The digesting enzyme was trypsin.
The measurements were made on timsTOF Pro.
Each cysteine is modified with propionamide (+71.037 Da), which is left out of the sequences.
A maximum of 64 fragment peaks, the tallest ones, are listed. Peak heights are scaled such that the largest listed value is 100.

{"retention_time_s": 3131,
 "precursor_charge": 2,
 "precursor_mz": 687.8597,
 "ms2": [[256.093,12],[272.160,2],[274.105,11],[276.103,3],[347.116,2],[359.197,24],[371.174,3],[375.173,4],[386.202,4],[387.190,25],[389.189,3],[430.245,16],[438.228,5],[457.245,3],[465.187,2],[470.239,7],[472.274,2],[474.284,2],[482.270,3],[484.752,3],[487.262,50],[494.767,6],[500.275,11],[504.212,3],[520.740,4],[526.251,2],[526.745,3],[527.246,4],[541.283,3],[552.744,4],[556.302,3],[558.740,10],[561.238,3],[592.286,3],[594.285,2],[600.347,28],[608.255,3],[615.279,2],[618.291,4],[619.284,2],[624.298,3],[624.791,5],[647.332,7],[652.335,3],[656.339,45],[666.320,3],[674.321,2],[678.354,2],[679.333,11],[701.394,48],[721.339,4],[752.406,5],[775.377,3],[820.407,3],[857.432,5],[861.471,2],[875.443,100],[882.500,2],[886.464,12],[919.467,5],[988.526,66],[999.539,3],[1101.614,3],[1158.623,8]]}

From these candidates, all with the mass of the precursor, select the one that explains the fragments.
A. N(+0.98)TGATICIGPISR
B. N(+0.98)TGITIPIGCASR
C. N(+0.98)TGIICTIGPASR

C, that is, N(+0.98)TGIICTIGPASR.

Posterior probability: 0.98
Annotated peaks: 256.093: b3-H2O | 272.160: internal TGI | 274.105: b3 | 276.103: internal CT | 359.197: a4 | 371.174: internal ICT-H2O | 387.190: b4 | 389.189: internal ICT | 430.245: y4 | 438.228: y8++ | 470.239: y5-NH3 | 482.270: b5-H2O | 487.262: y5 | 494.767: y9++ | 500.275: b5 | 600.347: y6 | 674.321: b6 | 679.333: prec-NH3++ | 701.394: y7 | 775.377: b7 | 857.432: y8-H2O | 875.443: y8 | 988.526: y9 | 1101.614: y10 | 1158.623: y11